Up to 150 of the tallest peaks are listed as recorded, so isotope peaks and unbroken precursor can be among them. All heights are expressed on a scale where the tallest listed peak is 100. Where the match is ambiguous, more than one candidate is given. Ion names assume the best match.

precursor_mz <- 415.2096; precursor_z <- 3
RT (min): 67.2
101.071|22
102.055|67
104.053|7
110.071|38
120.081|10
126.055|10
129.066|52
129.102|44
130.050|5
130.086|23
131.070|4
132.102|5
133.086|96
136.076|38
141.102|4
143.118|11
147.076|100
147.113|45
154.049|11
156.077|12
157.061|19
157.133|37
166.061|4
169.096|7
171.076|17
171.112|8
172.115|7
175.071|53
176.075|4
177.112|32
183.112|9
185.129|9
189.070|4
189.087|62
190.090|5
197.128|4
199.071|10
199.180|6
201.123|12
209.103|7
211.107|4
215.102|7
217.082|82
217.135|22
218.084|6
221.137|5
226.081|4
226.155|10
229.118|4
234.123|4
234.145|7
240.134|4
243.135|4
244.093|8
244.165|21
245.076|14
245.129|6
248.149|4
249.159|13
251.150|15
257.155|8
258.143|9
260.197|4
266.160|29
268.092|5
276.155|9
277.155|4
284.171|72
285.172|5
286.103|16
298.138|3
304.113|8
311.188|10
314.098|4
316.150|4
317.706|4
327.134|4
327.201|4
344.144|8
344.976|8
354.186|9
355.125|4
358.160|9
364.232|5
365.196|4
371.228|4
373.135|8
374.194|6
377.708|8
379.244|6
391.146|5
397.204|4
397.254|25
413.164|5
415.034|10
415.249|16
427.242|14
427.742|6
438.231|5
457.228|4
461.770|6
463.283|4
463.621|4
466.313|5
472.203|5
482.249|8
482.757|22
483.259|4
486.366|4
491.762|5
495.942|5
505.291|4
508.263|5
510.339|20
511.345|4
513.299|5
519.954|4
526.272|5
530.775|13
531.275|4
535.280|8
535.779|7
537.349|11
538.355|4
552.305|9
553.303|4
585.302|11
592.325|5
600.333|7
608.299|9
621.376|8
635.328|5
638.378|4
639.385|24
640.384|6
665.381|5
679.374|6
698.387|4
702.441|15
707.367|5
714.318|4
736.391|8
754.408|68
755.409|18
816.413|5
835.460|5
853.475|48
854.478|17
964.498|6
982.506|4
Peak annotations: 147.11 -> y1, 284.17 -> y2, 397.25 -> y3, 510.34 -> y4, 639.39 -> y5, 754.41 -> y6, 377.71 -> y6++, 853.48 -> y7, 427.24 -> y7++, 491.76 -> y8++, 535.28 -> y9++, 175.07 -> b2, 391.15 -> b4, 129.10 -> y1-H2O, 130.09 -> y1-NH3, 266.16 -> y2-H2O, 379.24 -> y3-H2O, 621.38 -> y5-H2O, 311.19 -> y5-H2O++, 736.39 -> y6-H2O, 835.46 -> y7-H2O, 482.76 -> y8-H2O++, 526.27 -> y9-H2O++, 157.06 -> b2-H2O, 244.09 -> b3-H2O, 373.14 -> b4-H2O, 472.20 -> b5-H2O, 147.08 -> a2, 286.10 -> internal SSE-H2O, 298.14 -> internal SEV-H2O, 304.11 -> internal SSE, 316.15 -> internal SEV, 344.14 -> internal EVD, 358.16 -> internal DEL, 364.23 -> internal LIH, 457.23 -> internal VDEL, 102.06 -> immonium E, 110.07 -> immonium H, 176.08 -> b2 M+1, 285.17 -> y2 M+1, 427.74 -> y7++ M+1, 483.26 -> y8-H2O++ M+1, 511.35 -> y4 M+1, 535.78 -> y9++ M+1, 640.38 -> y5 M+1, 755.41 -> y6 M+1, 854.48 -> y7 M+1
Candidate: SSSEVDELIHK
Posterior probability: 99%
Other candidates: n/a
PTMs: none | Formula: C52H86N14O21 | Calculated mass: 1242.6092 Da | Share of listed intensity explained: 46% | Backbone bonds with an ion: 9 of 10 | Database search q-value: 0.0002 | Organism: Homo sapiens | Precursor neutral mass: 1242.607 Da | Residues the ladder does not order: none

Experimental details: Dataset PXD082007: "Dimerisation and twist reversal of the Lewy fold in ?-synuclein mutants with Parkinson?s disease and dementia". Source species: Homo sapiens. Sample details: material: brain; extract: sarkosyl-insoluble fraction; method: label-free LC-MS/MS, Q Exactive Plus. Proteolysis: trypsin. The experiment used HCD for fragmentation.